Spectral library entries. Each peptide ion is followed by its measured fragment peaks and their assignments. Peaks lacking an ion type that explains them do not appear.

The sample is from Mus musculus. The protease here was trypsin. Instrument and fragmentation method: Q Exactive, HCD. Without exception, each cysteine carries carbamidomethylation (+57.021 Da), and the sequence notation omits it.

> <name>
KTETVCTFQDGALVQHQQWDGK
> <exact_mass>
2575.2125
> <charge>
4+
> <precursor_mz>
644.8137
| M/Z | Rel. Int. | label |
| :-: | :-: | :-: |
| 204.135 | 75 | y2 |
| 228.135 | 31 | int VQ |
| 244.094 | 74 | int QD |
| 319.162 | 34 | y3 |
| 357.178 | 78 | int DGAL |
| 365.193 | 29 | int VQH |
| 460.241 | 36 | b4 |
| 505.238 | 37 | y4 |
| 541.296 | 26 | b5-H2O |
| 559.311 | 67 | b5 |
| 619.819 | 26 | y10(2+) |
| 683.848 | 60 | y12(2+) |
| 719.344 | 28 | b6 |
| 741.361 | 86 | y13(2+) |
| 796.385 | 28 | y14-H2O(2+) |
| 796.880 | 100 | y14-NH3(2+) |
| 802.378 | 65 | b7-H2O |
| 805.392 | 43 | y14(2+) |
| 820.389 | 85 | b7 |
| 898.416 | 41 | y7 |
| 1026.476 | 35 | y8 |
| 1125.551 | 29 | y9 |
Posterior probability: 99%